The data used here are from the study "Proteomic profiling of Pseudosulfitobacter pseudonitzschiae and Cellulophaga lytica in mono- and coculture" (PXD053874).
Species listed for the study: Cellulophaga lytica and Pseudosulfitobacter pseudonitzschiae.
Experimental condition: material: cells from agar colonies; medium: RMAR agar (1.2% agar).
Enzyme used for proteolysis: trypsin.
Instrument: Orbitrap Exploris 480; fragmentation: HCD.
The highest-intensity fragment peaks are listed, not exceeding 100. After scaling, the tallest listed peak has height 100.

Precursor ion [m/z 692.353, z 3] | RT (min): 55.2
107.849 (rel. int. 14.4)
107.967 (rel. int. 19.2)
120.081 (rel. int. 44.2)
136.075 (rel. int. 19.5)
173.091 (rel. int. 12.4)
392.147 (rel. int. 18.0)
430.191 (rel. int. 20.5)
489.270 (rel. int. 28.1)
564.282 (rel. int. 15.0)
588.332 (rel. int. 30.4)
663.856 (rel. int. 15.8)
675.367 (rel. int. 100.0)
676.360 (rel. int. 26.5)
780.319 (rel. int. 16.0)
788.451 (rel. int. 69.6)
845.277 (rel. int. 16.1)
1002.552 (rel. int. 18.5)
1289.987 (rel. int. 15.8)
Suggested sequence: TASIFNYFEDVISVENVK
ID confidence: good, 90%
Not ruled out: none
Mods: none
Molecular formula: C95H143N21O31
Monoisotopic mass: 2074.0259 Da
Bonds covered: 6 of 17
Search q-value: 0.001
Organism: Cellulophaga lytica
Precursor neutral mass: 2074.037 Da
Order not fixed by the main ion series: T1-A2, S3-E9, D10-V11, E15-K18
Matched peaks: {"489.270": "y4", "588.332": "y5", "675.367": "y6", "788.451": "y7", "1002.552": "y9", "173.091": "b2", "392.147": "int FED", "430.191": "int SVEN", "120.081": "immonium F", "136.075": "immonium Y"}